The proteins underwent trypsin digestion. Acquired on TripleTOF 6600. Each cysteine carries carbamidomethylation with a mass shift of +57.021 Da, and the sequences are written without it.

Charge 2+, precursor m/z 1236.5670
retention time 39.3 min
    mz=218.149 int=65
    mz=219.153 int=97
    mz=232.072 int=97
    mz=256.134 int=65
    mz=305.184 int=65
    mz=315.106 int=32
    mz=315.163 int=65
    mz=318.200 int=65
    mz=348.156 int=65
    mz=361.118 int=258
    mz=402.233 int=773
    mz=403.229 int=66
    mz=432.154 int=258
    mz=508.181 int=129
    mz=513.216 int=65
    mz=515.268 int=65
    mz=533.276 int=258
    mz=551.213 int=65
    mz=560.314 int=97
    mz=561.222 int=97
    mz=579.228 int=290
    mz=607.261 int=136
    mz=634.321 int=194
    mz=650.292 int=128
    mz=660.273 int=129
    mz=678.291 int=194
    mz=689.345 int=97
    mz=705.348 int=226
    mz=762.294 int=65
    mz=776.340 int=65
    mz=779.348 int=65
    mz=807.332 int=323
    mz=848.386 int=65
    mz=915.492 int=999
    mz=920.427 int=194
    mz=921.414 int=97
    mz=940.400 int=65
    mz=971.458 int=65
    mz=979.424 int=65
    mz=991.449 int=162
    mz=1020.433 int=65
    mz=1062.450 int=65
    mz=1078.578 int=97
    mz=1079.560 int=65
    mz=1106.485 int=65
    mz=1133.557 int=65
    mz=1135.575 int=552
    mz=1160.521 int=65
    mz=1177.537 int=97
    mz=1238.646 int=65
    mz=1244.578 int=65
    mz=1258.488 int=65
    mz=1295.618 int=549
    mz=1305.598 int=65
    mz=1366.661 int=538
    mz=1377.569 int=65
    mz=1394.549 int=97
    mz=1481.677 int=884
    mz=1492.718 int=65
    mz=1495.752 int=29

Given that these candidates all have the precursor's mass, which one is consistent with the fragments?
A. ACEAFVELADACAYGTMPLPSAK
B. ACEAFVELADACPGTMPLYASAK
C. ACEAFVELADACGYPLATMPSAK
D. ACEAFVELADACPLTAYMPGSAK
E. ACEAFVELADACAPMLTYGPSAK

Option C. b and y ions matched: 17 for A, 16 for B, 23 for C, 16 for D and 17 for E.

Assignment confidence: firm, 99%
Peak labels: [(218.15, "y2"), (232.07, "b2"), (305.18, "y3"), (348.16, "int. EAF"), (361.12, "b3"), (402.23, "y4"), (432.15, "b4"), (515.27, "y5-H2O"), (533.28, "y5"), (561.22, "b5-H2O"), (579.23, "b5"), (634.32, "y6"), (650.29, "a6"), (660.27, "b6-H2O"), (678.29, "b6"), (705.35, "y7"), (807.33, "b7"), (915.49, "y9"), (920.43, "b8"), (991.45, "b9"), (1078.58, "y10"), (1106.49, "b10"), (1135.58, "y11"), (1177.54, "b11"), (1295.62, "y12"), (1366.66, "y13"), (1394.55, "b13"), (1481.68, "y14")]